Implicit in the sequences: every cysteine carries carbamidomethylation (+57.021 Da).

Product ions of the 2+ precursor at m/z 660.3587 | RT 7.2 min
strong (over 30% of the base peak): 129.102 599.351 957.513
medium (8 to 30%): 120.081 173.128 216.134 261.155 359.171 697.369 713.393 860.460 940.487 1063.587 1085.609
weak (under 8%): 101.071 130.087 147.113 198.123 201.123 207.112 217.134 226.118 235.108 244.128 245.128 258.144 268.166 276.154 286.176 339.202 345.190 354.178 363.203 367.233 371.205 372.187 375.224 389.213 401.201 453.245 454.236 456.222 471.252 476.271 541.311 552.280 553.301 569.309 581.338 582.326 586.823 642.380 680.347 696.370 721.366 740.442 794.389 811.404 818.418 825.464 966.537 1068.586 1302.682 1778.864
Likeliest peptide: FSKPFNPLQNK (confident, 99%)
Mods: none; Formula: C62H94N16O16; Calculated mass: 1318.7034 Da; Cleavages seen: 10 of 10; Measured neutral mass: 1318.703 Da; Order not fixed by the main ion series: none
What each peak is:
immonium Q 101.071
immonium F 120.081
y1-18 129.102
y1-17 130.087
y1 147.113
int. SK-18 198.123
a2 207.112
int. SK 216.134
int. PF-28 217.134
b2 235.108
y2-17 244.128
int. PF 245.128
y2 261.155
int. PLQ 339.202
b3-18 345.190
int. PFN 359.171
b3 363.203
y3-18 371.205
y3-17 372.187
y3 389.213
b7-17^2 401.201
int. NPLQ 453.245
int. PFNP 456.222
int. PFNPL 569.309
y5-17 582.326
y10^2 586.823
y5 599.351
y6-17 696.370
int. PFNPLQ 697.369
y6 713.393
b6 721.366
b7 818.418
y7 860.460
y8-17 940.487
y8 957.513
y9-17 1068.586
y9 1085.609

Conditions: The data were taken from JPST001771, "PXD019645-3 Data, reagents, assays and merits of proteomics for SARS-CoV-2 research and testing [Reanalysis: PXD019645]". Sample details: material: cells. The protease here was trypsin. The mass spectrometer used for acquisition was Orbitrap Fusion Lumos.